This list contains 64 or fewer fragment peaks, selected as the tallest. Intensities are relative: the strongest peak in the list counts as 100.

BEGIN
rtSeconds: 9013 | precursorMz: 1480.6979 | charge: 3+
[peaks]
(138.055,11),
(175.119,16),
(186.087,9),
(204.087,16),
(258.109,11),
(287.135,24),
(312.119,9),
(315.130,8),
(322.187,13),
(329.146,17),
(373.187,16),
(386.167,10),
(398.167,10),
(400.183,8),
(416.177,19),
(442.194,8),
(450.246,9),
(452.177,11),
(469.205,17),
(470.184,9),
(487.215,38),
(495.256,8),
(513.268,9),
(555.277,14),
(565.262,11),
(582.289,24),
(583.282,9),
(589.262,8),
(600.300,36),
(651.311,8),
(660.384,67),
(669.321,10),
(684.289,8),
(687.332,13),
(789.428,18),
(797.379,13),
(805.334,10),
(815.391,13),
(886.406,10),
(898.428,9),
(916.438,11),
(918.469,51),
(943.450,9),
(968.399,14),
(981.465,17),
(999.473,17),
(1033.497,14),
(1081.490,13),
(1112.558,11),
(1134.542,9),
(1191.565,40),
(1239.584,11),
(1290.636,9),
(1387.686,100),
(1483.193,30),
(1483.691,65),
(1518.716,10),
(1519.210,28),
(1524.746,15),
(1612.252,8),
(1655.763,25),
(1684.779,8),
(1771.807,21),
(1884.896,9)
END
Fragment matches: [(175.119, "y1"), (322.187, "y2"), (450.246, "y3"), (660.384, "y5"), (789.428, "y6"), (918.469, "y7"), (1033.497, "y8"), (1134.542, "y9"), (1191.565, "y10"), (1290.636, "y11"), (1387.686, "y12"), (1524.746, "y13"), (1684.779, "y14"), (1771.807, "y15"), (886.406, "y15++"), (1884.896, "y16"), (1239.584, "y21++"), (1483.193, "y25++"), (1518.716, "y26++"), (287.135, "b3"), (416.177, "b4"), (487.215, "b5"), (600.300, "b6"), (687.332, "b7"), (815.391, "b8"), (916.438, "b9"), (398.167, "b4-H2O"), (469.205, "b5-H2O"), (470.184, "b5-NH3"), (582.289, "b6-H2O"), (669.321, "b7-H2O"), (797.379, "b8-H2O"), (898.428, "b9-H2O"), (1112.558, "b11-H2O"), (186.087, "GQ internal"), (258.109, "QE internal"), (315.130, "GQE internal"), (329.146, "QEA internal"), (373.187, "PFQ internal"), (386.167, "GQEA internal"), (589.262, "PFQDT internal"), (1483.691, "y25++ 13C"), (1519.210, "y26++ 13C")]
Sequence: TGQEALSQTTISWAPFQDTSEYIISC[Carbamidomethyl]HPVGTDEEPLQFR picked at isotope +1, probability 80%; alternatively TGQEALSQTTISWAPFQ[Deamidated]DTSEYIISC[Carbamidomethyl]HPVGTDEEPLQFR, probability 10%
Protein's organism: Homo sapiens
Precursor neutral mass: 4439.072 Da (M+1 peak)

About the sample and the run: Derived from Homo sapiens. Spatial proteomics of human lumbar intervertebral discs from a young and an aged cadaver, sampling 11 locations (outer and inner annulus fibrosus, nucleus pulposus and transition zone) across three disc levels to build a reference proteome and describe age-related changes. The digest was prepared with trypsin. Instrument and fragmentation method: Orbitrap Fusion Lumos, HCD.